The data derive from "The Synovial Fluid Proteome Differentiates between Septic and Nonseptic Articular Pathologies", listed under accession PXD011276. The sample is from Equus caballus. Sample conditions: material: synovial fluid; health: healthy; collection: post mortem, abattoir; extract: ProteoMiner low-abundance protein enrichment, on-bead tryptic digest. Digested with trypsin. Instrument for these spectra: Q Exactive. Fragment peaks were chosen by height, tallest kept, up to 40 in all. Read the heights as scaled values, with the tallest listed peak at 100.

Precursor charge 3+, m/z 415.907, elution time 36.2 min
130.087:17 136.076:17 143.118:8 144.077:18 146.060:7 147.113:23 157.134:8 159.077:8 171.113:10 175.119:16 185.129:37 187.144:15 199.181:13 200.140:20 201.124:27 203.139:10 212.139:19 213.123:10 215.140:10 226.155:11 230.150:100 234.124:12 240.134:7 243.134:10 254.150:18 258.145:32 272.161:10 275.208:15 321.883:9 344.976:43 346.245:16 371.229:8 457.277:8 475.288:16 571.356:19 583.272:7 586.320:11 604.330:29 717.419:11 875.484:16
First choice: (+57.02)-SLLGTLEEAKK (moderate)
Measured neutral mass: 1244.699 Da
Assignments: y1 at 147.11, y2 at 275.21, y3 at 346.25, y4 at 475.29, y5 at 604.33, y6 at 717.42, y8 at 875.48, b2 at 258.15, b3 at 371.23, y1-NH3 at 130.09, y4-H2O at 457.28, y5-H2O at 586.32, b2-H2O at 240.13, a2 at 230.15, int(LG-CO) at 143.12, int(GT) at 159.08, int(LG) at 171.11, int(TL-CO) at 187.14, int(AK) at 200.14, int(TL) at 215.14, int(LE) at 243.13, int(LGT-H2O) at 254.15, int(LGT) at 272.16